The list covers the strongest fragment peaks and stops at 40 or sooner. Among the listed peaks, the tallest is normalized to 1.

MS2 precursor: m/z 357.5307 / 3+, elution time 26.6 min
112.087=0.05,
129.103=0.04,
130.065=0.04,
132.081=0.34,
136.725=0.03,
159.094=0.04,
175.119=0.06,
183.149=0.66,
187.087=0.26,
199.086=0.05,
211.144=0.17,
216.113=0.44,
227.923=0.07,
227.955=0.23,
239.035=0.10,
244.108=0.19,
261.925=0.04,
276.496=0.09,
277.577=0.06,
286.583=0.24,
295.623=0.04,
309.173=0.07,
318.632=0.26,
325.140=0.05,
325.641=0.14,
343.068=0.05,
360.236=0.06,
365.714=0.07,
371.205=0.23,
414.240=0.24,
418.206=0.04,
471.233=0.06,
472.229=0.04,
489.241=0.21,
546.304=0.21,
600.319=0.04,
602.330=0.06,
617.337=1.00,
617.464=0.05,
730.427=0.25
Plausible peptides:
1) GWPIAGEGRK	firm
Calculated mass: 1069.5669 Da
Cleavages seen: 5 of 9
From protein: Copper chaperone for superoxide dismutase (CCS, G5BWZ0)
Organism: Heterocephalus glaber
Residues whose order the peaks leave open: G1-W2, G6-E7, G8-K10
Annotation:
112.09: immonium R-NH3
129.10: y1-H2O
159.09: immonium W
183.15: int PI-CO
211.14: int PI
216.11: a2
244.11: b2
276.50: y8+++
309.17: y6++
360.24: y3
365.71: y7++
414.24: y8++
546.30: y5
600.32: y6-NH3
617.34: y6
730.43: y7

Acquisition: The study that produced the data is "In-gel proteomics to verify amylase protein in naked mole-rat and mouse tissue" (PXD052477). Species in the dataset: Mus musculus and Heterocephalus glaber. The proteins underwent trypsin digestion. Data were collected with HCD fragmentation on Orbitrap Exploris 480.